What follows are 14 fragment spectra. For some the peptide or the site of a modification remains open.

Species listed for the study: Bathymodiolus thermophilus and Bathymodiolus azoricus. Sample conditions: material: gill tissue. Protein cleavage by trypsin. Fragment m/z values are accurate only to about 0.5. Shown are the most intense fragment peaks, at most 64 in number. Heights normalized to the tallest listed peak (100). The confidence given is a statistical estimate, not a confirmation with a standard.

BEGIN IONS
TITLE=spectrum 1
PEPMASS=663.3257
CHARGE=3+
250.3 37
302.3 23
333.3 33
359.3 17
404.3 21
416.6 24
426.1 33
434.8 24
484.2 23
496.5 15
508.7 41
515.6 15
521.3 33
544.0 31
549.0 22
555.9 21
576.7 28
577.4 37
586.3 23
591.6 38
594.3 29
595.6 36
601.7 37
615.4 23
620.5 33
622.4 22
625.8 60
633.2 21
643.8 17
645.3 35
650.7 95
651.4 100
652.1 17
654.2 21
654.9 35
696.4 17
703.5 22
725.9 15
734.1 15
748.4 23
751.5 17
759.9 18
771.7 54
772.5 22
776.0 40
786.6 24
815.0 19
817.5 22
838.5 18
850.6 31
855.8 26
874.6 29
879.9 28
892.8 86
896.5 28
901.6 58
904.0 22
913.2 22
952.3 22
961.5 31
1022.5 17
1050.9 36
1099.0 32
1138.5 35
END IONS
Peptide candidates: no peptide assigned

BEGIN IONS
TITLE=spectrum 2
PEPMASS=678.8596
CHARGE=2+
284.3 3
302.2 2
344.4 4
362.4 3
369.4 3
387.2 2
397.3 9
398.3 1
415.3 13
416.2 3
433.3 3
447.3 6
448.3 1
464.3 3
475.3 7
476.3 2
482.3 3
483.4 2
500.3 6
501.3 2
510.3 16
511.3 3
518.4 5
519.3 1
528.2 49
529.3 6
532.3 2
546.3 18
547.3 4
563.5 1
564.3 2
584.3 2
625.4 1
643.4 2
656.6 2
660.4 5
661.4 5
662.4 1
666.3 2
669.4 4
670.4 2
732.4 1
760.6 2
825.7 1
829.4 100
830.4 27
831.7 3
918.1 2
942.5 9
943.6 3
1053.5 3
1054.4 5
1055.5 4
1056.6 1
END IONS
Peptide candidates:
#1 ETALIPSINENR, 0.98
Interpreted peaks:
284.3  b3-H2O
302.2  b3
397.3  b4-H2O
398.3  b4-H2O 13C
415.3  b4
416.2  b4 13C
500.3  a5
510.3  b5-H2O
511.3  b5-H2O 13C
528.2  b5
529.3  b5 13C
532.3  y4
829.4  y7
830.4  y7 13C
942.5  y8
943.6  y8 13C

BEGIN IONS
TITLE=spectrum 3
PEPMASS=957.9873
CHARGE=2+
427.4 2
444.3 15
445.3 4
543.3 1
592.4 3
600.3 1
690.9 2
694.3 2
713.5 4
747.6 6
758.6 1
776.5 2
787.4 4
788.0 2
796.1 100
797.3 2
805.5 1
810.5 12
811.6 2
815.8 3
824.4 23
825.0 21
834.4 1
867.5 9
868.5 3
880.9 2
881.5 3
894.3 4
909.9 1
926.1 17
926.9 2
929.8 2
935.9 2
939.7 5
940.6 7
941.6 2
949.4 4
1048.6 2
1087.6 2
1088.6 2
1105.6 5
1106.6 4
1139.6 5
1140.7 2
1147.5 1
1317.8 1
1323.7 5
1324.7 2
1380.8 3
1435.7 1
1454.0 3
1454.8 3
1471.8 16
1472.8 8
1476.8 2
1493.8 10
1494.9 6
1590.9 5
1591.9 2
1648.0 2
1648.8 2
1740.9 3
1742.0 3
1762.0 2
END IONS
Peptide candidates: unknown

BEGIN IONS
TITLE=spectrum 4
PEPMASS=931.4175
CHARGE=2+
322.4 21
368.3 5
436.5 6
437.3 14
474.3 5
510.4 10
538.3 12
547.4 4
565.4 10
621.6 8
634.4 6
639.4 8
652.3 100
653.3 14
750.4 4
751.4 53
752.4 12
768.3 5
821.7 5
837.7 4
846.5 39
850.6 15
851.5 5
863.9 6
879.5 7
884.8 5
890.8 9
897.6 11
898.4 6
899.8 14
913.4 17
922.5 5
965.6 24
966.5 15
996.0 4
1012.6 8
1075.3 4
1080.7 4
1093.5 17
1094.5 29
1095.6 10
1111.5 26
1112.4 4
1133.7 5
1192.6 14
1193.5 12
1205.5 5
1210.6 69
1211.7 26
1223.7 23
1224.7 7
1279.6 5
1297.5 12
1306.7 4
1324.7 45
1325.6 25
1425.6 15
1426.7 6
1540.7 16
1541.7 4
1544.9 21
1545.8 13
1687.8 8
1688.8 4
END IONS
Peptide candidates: no reliable match

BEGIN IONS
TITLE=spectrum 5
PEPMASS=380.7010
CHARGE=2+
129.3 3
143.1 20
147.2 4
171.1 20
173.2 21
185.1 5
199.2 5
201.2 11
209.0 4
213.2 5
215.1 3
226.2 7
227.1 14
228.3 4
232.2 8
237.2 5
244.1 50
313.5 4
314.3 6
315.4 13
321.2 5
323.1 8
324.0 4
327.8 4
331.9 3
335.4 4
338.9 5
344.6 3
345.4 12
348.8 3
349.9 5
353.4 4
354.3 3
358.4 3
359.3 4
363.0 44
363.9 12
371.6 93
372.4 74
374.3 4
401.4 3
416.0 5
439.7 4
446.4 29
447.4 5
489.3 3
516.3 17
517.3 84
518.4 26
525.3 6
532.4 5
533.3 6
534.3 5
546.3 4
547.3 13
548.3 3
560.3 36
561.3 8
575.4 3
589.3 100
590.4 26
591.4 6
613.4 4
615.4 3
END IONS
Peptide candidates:
#1 DQATLGR, 0.70
Interpreted peaks:
226.2  b2-H2O
227.1  b2-NH3
232.2  y2
244.1  b2
315.4  b3
345.4  y3
371.6  precursor-H2O²⁺
446.4  y4
447.4  y4 13C
517.3  y5
518.4  y5 13C

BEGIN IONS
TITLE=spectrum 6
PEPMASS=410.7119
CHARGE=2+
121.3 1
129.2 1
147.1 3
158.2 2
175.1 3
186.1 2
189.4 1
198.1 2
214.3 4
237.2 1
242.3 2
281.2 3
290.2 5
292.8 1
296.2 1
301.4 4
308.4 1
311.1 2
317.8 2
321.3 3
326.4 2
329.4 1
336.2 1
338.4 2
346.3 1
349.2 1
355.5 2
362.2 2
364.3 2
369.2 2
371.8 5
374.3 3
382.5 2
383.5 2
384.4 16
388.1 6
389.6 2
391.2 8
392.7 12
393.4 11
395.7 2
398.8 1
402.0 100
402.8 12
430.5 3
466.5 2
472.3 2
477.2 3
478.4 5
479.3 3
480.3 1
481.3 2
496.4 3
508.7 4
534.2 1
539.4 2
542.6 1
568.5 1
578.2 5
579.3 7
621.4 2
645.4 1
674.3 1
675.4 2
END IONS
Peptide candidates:
#1 QITSTDR, 0.90
Interpreted peaks:
175.1  y1
214.3  a2
242.3  b2
290.2  y2
391.2  y3
402.0  precursor-H2O²⁺
430.5  b4
579.3  y5

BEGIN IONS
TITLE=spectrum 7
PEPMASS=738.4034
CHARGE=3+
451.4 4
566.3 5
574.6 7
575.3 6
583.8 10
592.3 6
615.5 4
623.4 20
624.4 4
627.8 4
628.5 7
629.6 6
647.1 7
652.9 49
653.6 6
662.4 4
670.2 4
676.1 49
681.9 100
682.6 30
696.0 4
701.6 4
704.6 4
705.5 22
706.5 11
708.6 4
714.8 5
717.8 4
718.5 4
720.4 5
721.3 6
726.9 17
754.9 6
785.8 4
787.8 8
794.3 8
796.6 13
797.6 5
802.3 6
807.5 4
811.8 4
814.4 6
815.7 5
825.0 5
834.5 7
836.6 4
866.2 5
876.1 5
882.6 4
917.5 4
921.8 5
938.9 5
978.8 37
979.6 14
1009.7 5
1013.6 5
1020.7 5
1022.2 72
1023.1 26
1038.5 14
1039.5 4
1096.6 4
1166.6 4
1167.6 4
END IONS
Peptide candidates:
#1 AVSPQQLQDAKDNIIGGFALK, 0.95
Interpreted peaks:
583.8  b11²⁺
592.3  y6
652.9  y18³⁺
681.9  y13²⁺ or y19³⁺
705.5  y7
706.5  y7 13C
754.9  b14²⁺
834.5  b8-H2O
978.8  y18²⁺
1022.2  y19²⁺
1038.5  b10
1039.5  b10 13C
1166.6  b11

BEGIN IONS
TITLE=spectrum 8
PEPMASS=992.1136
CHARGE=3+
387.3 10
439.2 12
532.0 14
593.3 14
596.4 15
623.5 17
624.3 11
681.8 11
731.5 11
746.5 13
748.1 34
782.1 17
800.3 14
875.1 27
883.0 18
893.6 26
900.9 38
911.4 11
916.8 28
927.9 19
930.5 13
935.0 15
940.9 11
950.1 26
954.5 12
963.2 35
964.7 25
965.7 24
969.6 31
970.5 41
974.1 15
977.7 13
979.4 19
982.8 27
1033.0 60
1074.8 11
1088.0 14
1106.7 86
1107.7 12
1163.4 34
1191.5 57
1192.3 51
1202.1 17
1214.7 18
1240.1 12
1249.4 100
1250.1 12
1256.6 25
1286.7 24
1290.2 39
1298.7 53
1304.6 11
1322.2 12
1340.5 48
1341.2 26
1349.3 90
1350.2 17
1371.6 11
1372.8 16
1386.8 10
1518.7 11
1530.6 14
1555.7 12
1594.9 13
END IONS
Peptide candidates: no confident match

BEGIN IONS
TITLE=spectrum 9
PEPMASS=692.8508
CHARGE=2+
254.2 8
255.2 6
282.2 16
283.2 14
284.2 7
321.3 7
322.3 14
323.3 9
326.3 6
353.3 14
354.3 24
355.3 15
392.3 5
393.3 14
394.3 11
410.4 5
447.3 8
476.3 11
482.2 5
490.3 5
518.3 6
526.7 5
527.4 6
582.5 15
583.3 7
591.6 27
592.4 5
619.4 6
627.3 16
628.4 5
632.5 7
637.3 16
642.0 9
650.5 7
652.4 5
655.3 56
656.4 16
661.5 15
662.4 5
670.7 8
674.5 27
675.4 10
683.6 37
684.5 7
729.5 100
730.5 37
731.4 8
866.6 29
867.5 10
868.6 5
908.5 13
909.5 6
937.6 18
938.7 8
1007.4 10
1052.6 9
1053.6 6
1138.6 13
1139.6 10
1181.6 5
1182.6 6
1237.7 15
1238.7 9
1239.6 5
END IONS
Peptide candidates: unassigned

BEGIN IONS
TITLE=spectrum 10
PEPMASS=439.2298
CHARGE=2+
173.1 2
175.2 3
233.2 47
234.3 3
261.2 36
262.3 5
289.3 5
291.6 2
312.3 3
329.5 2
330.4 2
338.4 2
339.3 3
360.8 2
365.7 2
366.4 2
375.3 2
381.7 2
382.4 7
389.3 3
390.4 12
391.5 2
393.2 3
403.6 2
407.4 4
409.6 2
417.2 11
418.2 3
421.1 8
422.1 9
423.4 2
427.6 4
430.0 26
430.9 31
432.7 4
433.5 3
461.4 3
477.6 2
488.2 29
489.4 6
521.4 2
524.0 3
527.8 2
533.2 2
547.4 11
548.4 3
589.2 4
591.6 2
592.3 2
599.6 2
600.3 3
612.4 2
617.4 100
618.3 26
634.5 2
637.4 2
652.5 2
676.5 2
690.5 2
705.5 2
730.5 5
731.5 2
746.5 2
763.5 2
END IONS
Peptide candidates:
#1 FIQNNNK, 0.70
Interpreted peaks:
233.2  a2
261.2  y2 or b2
375.3  y3
389.3  b3
430.0  precursor-H2O²⁺
617.4  y5
618.3  y5 13C
730.5  y6

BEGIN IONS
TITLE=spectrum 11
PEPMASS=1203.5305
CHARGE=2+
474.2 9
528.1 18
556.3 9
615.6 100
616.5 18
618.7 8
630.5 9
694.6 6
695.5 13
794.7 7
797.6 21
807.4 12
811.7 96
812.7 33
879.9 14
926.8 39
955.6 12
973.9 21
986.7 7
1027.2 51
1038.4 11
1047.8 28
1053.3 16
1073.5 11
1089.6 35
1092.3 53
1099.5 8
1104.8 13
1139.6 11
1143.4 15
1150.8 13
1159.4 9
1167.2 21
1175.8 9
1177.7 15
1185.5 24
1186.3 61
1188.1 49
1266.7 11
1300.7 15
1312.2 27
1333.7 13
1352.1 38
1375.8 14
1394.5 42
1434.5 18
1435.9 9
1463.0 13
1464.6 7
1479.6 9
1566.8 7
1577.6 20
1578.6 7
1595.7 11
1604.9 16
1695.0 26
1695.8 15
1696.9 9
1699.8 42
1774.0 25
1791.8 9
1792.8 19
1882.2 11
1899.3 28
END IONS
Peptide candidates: not identified

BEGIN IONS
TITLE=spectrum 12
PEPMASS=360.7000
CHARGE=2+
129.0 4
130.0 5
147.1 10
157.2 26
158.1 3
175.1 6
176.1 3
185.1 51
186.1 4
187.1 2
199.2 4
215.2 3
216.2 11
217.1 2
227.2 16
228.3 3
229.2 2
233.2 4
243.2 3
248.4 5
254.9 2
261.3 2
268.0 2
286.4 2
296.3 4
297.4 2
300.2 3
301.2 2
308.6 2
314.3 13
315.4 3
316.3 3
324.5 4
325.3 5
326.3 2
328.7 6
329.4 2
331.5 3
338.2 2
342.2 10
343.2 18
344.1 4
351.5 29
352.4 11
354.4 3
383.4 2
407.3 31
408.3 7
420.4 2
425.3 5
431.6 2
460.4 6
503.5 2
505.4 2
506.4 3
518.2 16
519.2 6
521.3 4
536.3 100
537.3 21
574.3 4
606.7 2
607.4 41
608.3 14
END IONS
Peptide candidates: unassigned

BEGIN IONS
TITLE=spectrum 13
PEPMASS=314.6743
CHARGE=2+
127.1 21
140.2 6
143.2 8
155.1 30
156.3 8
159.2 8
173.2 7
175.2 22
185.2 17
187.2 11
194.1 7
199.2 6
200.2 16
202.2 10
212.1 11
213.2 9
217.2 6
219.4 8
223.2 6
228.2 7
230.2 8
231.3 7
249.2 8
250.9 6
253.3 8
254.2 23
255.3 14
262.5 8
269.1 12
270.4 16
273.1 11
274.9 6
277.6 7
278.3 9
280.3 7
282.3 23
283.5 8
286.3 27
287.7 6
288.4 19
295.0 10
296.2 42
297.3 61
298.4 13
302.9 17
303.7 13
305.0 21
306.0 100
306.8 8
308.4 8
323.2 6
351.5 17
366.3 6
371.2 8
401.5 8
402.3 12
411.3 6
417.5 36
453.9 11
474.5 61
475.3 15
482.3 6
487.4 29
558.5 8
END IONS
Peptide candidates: no confident match

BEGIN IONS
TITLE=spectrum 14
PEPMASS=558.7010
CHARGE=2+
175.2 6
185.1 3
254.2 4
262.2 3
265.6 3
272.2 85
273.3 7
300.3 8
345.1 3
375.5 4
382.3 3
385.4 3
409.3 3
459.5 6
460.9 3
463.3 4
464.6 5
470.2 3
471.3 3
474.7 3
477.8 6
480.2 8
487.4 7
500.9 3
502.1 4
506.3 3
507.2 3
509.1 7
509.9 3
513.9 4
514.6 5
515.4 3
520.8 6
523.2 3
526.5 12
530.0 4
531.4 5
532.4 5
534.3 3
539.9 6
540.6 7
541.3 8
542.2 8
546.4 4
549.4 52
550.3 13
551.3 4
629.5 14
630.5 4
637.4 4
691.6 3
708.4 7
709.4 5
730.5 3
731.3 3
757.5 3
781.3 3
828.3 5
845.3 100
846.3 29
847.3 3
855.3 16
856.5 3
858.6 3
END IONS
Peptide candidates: unassigned